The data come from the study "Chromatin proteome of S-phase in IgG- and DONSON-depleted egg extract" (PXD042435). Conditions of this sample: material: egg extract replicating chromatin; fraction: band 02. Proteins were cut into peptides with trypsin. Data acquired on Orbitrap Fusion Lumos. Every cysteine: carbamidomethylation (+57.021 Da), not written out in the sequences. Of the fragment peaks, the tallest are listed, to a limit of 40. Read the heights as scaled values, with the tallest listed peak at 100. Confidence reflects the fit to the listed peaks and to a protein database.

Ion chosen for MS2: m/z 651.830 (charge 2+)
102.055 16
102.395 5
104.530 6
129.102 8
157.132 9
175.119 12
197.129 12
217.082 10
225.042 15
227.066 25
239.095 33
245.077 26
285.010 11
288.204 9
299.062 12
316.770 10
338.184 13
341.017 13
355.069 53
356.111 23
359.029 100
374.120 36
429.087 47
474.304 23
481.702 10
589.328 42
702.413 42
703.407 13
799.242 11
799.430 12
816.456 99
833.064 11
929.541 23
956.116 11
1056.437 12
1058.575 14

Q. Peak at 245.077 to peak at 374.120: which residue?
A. The residue matching the gap of 129.043 is glutamate (E), residue mass 129.043.

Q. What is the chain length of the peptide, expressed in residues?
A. Residue count: 11.

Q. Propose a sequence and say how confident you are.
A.
* EDEINLDSVLR - secure, 99%

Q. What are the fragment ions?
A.
* 102.055 = a1
* 175.119 = y1
* 217.082 = a2
* 227.066 = b2-H2O
* 245.077 = b2
* 288.204 = y2
* 356.111 = b3-H2O
* 374.120 = b3
* 474.304 = y4
* 589.328 = y5
* 702.413 = y6
* 799.430 = y7-NH3
* 816.456 = y7
* 929.541 = y8
* 1058.575 = y9

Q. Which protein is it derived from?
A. Protein ELYS (ahctf1, Q5U249), residues 25 to 35; number of other genes with the same peptide: 2.

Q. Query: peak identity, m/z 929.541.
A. Peak at m/z 929.541, assigned y8: the last 8 residues (INLDSVLR), charge 1+.